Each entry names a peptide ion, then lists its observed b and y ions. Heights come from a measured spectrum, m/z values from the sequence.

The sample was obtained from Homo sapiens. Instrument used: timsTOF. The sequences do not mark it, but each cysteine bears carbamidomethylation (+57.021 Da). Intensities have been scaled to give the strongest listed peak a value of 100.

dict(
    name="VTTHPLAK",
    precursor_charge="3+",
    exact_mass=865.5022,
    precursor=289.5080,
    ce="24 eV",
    data=[(218.150, 20, "y2"), (283.176, 64, "y5^2+"), (331.234, 81, "y3"), (428.287, 100, "y4"), (565.346, 57, "y5"), (666.393, 44, "y6")]
)

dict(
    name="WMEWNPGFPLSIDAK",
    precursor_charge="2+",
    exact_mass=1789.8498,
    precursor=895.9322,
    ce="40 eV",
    data=[(218.150, 31, "y2"), (318.127, 24, "b2"), (333.177, 47, "y3"), (446.261, 54, "y4"), (447.170, 54, "b3"), (533.293, 27, "y5"), (633.249, 40, "b4"), (646.377, 34, "y6"), (743.430, 66, "y7"), (747.292, 12, "b5"), (844.345, 34, "b6"), (890.498, 16, "y8"), (901.366, 21, "b7"), (947.520, 19, "y9"), (1044.572, 100, "y10"), (1048.435, 15, "b8"), (1145.487, 9, "b9"), (1158.615, 30, "y11"), (1344.695, 16, "y12"), (1458.688, 18, "b12"), (1473.737, 17, "y13"), (1573.714, 13, "b13")]
)

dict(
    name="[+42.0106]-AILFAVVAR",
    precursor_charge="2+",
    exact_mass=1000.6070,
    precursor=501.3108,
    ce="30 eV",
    data=[(345.224, 54, "y3"), (444.293, 87, "y4"), (515.330, 63, "y5"), (662.398, 100, "y6"), (775.482, 66, "y7")]
)

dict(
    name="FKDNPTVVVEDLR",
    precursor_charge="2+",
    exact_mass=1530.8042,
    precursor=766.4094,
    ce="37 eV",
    data=[(276.171, 54, "b2"), (288.203, 66, "y2"), (391.198, 85, "b3"), (403.230, 58, "y3"), (505.241, 56, "b4"), (532.273, 37, "y4"), (602.293, 17, "b5"), (631.341, 36, "y5"), (703.341, 41, "b6"), (730.409, 61, "y6"), (802.409, 38, "b7"), (829.478, 100, "y7"), (901.478, 29, "b8"), (930.525, 48, "y8"), (1000.546, 40, "b9"), (1027.578, 100, "y9"), (1129.589, 24, "b10"), (1141.621, 15, "y10"), (1244.616, 41, "b11"), (1256.648, 48, "y11"), (1357.700, 18, "b12")]
)

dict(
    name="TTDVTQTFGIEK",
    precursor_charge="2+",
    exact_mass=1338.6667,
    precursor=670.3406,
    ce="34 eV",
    data=[(276.155, 51, "y2"), (318.130, 86, "b3"), (417.198, 100, "b4"), (593.329, 37, "y5"), (694.377, 28, "y6"), (747.352, 58, "b7"), (822.436, 67, "y7"), (923.483, 56, "y8"), (1022.552, 34, "y9"), (1137.579, 24, "y10")]
)

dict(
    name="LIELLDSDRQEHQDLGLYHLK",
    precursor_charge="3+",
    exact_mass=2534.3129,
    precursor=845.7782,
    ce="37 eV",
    data=[(260.197, 80, "y2"), (356.218, 49, "b3"), (397.256, 33, "y3"), (469.302, 46, "b4"), (543.801, 15, "y9^2+"), (582.386, 37, "b5"), (612.330, 94, "y10^2+"), (656.841, 65, "b11^2+"), (673.403, 74, "y5"), (697.413, 37, "b6"), (725.370, 62, "b12^2+"), (789.400, 74, "b13^2+"), (818.931, 65, "y13^2+"), (843.509, 100, "y7"), (846.913, 40, "b14^2+"), (899.472, 86, "b8"), (903.455, 65, "b15^2+"), (931.966, 84, "b16^2+"), (958.536, 37, "y8"), (977.474, 89, "y16^2+"), (1034.016, 67, "y17^2+"), (1070.039, 54, "b18^2+"), (1086.594, 38, "y9"), (1138.569, 38, "b19^2+"), (1155.080, 71, "y19^2+"), (1195.111, 88, "b20^2+"), (1211.622, 41, "y20^2+")]
)

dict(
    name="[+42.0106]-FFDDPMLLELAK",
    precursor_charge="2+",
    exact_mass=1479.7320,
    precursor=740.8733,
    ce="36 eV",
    data=[(331.234, 45, "y3"), (337.155, 42, "b2"), (452.182, 100, "b3"), (460.277, 50, "y4"), (567.209, 47, "b4"), (573.361, 78, "y5"), (664.261, 54, "b5"), (686.445, 54, "y6"), (795.302, 17, "b6"), (817.485, 21, "y7"), (908.386, 42, "b7"), (914.538, 66, "y8"), (1021.470, 31, "b8"), (1029.565, 48, "y9"), (1144.592, 60, "y10"), (1150.513, 52, "b9"), (1291.660, 27, "y11")]
)

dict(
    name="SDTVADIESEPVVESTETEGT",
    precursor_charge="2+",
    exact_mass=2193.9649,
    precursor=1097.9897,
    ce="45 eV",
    data=[(306.130, 35, "y3"), (403.182, 31, "b4"), (407.177, 41, "y4"), (589.246, 62, "b6"), (637.268, 31, "y6"), (702.330, 50, "b7"), (724.300, 88, "y7"), (831.373, 55, "b8"), (853.342, 79, "y8"), (918.405, 26, "b9"), (952.411, 100, "y9"), (1047.448, 45, "b10"), (1051.479, 60, "y10"), (1148.532, 46, "y11"), (1243.569, 64, "b12"), (1277.574, 25, "y12"), (1342.637, 67, "b13"), (1364.606, 35, "y13"), (1471.680, 32, "b14")]
)

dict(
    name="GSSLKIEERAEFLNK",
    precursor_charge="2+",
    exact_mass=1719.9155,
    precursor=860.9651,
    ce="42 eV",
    data=[(261.156, 70, "y2"), (374.240, 83, "y3"), (521.308, 100, "y4"), (844.441, 44, "b8"), (1200.622, 24, "b11"), (1347.690, 37, "b12"), (1460.774, 32, "b13"), (1574.817, 19, "b14")]
)

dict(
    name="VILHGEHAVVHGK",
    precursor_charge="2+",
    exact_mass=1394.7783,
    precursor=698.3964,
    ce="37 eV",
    data=[(341.193, 100, "y3"), (440.262, 73, "y4"), (463.303, 47, "b4"), (539.330, 38, "y5"), (610.367, 32, "y6"), (649.367, 47, "b6"), (747.426, 58, "y7"), (786.426, 55, "b7"), (857.463, 39, "b8"), (876.469, 85, "y8"), (933.490, 64, "y9"), (1055.600, 44, "b10"), (1070.549, 26, "y10"), (1183.633, 26, "y11")]
)

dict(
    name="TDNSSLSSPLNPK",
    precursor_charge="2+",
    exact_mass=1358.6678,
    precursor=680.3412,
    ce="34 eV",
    data=[(217.082, 65, "b2"), (244.166, 100, "y2"), (331.125, 48, "b3"), (358.208, 42, "y3"), (418.157, 69, "b4"), (568.345, 59, "y5"), (618.273, 60, "b6"), (655.377, 47, "y6"), (742.409, 68, "y7"), (855.493, 32, "y8"), (942.525, 35, "y9"), (1029.557, 48, "y10"), (1116.517, 57, "b11"), (1143.600, 27, "y11")]
)